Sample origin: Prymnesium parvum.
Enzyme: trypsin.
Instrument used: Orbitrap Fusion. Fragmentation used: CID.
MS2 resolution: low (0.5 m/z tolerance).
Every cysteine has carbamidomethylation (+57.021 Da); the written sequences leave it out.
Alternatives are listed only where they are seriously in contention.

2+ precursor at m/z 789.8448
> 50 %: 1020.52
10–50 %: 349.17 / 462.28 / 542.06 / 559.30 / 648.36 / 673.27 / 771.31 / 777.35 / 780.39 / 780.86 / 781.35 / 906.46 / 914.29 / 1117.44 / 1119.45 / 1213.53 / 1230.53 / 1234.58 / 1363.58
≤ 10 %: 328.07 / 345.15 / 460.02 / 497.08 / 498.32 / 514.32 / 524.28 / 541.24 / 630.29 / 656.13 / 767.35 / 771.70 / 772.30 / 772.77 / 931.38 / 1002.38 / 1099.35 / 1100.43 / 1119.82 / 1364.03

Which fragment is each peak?
349.17 y3 +SDK | 462.28 y4 +I | 648.36 y5 +W | 777.35 y6 +E | 906.46 y7 +E | 1020.52 y8 +N | 1119.45 y9 +V | 1234.58 y10 +D | 1363.58 y11 +E | 345.15 b3 +TNE | 460.02 b4 +D | 559.30 b5 +V | 673.27 b6 +N | 931.38 b8 +EE | 1117.44 b9 +W | 1230.53 b10 +I | 630.29 y5-H2O | 1002.38 y8-H2O | 328.07 b3-NH3 | 541.24 b5-H2O | 656.13 b6-NH3 | 914.29 b8-NH3 | 1099.35 b9-H2O | 1100.43 b9-NH3 | 1213.53 b10-NH3 | 780.86 precursor-H2O++

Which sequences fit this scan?
TNEDVNEEWISDK
Confidence in the match: 99%